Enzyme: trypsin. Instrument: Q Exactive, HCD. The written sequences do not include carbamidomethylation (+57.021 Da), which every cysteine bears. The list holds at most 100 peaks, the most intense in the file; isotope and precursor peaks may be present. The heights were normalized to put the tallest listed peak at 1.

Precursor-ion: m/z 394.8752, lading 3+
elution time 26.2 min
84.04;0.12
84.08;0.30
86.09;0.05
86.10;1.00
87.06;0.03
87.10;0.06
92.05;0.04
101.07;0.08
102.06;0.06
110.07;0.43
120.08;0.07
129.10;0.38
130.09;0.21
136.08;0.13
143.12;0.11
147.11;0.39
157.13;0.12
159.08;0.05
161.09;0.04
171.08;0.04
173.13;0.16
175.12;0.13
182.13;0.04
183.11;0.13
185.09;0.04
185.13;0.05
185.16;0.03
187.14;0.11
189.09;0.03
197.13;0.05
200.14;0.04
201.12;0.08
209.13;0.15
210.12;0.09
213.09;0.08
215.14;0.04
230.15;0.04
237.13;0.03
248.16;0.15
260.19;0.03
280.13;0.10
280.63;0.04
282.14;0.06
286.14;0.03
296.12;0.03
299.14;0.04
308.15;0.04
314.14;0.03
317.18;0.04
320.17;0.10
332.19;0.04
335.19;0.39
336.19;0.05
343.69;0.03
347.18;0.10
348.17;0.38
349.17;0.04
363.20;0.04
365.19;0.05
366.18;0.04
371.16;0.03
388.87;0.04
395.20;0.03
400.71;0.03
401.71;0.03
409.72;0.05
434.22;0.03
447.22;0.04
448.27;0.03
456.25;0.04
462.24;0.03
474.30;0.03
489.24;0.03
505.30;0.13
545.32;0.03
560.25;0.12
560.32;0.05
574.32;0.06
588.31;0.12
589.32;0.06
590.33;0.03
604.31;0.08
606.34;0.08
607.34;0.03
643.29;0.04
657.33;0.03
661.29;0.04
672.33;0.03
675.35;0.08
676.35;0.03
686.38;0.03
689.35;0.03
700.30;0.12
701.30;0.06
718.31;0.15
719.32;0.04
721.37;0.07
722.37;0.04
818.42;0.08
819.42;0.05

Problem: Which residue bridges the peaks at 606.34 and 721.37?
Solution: Gap of 115.03 observed, consistent with residue mass 115.03 for aspartate (D).

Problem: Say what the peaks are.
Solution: 147.11 is y(1), 248.16 is y(2), 335.19 is y(3), 448.27 is y(4), 505.30 is y(5), 606.34 is y(6), 721.37 is y(7), 818.42 is y(8), 409.72 is y(8)++, 365.19 is b(3), 462.24 is b(4), 129.10 is y(1)-H2O, 130.09 is y(1)-NH3, 230.15 is y(2)-H2O, 317.18 is y(3)-H2O, 589.32 is y(6)-NH3, 400.71 is y(8)-H2O++, 210.12 is b(2)-H2O, 347.18 is b(3)-H2O, 348.17 is b(3)-NH3, 560.25 is b(5)-NH3, 280.13 is b(5)-H2O++, 280.63 is b(5)-NH3++, 661.29 is b(6)-NH3, 718.31 is b(7)-NH3, 101.07 is a(1), 200.14 is a(2), 388.87 is precursor-H2O+++, 159.08 is int TG, 161.09 is int ST-CO, 171.08 is int ST-H2O, 173.13 is int IS-CO, 183.11 is int IS-H2O, 185.09 is int PD-CO, 189.09 is int ST, 201.12 is int IS, 213.09 is int PD, 237.13 is int VH, 296.12 is int PDT-H2O, 314.14 is int PDT, 371.16 is int PDTG, 84.04 is immonium Q-NH3, 84.08 is immonium K-NH3, 86.10 is immonium L/I, 110.07 is immonium H, 87.10 is immonium L/I isotope, 336.19 is y(3) isotope, 349.17 is b(3)-NH3 isotope, 590.33 is y(6)-NH3 isotope, 607.34 is y(6) isotope, 719.32 is b(7)-NH3 isotope, 722.37 is y(7) isotope, 819.42 is y(8) isotope

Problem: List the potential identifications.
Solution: QVHPDTGISTK
P(correct): 0.99
Other candidates: none

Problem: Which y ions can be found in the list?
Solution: y1, y2, y3, y4, y5, y6, y7 and y8.

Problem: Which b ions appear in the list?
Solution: b3 and b4.